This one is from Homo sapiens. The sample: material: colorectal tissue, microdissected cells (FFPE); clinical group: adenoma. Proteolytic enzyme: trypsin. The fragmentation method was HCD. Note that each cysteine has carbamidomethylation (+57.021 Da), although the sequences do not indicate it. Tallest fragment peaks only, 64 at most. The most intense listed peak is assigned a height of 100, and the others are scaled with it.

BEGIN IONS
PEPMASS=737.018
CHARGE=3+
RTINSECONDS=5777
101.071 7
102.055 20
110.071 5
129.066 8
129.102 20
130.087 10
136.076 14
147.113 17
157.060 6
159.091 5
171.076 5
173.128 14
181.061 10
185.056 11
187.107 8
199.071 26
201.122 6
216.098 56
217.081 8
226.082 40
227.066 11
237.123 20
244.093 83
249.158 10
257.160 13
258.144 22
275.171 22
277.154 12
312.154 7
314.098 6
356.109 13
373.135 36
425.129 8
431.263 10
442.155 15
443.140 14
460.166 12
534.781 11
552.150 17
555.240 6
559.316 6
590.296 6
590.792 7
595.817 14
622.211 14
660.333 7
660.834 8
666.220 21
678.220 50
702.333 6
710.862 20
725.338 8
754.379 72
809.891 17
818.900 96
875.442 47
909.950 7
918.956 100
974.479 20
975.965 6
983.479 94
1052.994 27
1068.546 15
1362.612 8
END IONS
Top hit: NEESLESTEGFRAAEQGVQK (very strong, 99%)
Mods: none | Elemental formula: C91H145N27O37 | Calculated monoisotopic mass: 2208.0295 Da | Matched intensity: 75% | Bond coverage: 12 of 19 | Protein match: Calcineurin-binding protein cabin-1 (CABIN1, Q9Y6J0) | Protein positions: 1436-1455
Fragment matches: 918.956 y17++; 818.900 y15++; 983.479 y18++; 244.093 b2; 754.379 y14++; 216.098 a2; 875.442 y16++; 226.082 b2-H2O; 373.135 b3; 199.071 ES-H2O internal; 258.144 y2-NH3; 275.171 y2; 129.102 y1-H2O; 102.055 immonium E; 710.862 y13++; 974.479 y18-H2O++; 809.891 y15-H2O++; 147.113 y1; 442.155 b4-H2O; 595.817 y11++; 173.128 SL-CO internal; 443.140 b4-NH3; 257.160 y2-H2O; 356.109 b3-NH3; 460.166 b4; 227.066 b2-NH3; 130.087 y1-NH3; 431.263 y4; 217.081 ES internal; 660.834 y12++ isotope; 909.950 y17-H2O++; 660.333 y12++; 101.071 immonium Q; 201.122 SL internal; 555.240 b5-H2O; 559.316 y5